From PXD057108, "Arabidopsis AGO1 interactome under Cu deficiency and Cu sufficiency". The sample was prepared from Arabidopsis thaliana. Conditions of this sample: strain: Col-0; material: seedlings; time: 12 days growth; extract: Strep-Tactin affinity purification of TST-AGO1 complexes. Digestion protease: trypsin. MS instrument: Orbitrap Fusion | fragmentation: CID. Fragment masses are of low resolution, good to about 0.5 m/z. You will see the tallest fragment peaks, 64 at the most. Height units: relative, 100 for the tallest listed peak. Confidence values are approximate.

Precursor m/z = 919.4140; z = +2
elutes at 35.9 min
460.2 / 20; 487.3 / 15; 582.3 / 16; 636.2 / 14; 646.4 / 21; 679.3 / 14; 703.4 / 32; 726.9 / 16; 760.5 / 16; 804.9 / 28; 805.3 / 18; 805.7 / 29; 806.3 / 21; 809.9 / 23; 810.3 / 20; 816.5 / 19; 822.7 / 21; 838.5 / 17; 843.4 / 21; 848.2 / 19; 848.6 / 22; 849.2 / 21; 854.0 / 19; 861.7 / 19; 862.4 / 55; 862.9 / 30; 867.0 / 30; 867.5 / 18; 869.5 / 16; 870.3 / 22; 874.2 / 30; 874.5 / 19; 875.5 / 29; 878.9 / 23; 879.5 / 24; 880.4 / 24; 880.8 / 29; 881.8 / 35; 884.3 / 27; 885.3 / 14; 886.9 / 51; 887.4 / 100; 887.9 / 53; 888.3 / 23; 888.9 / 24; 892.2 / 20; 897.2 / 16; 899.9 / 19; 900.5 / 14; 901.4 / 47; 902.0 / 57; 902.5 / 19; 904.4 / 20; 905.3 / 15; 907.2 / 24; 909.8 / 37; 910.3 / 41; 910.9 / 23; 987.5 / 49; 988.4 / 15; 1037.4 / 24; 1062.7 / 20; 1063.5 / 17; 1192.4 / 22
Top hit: AMTEMNGVPC(+57.02)STRPMR 60%
Precursor neutral mass: 1836.813 Da
Peak labels: [(703.4, "y12²⁺"), (910.3, "p-H2O²⁺")]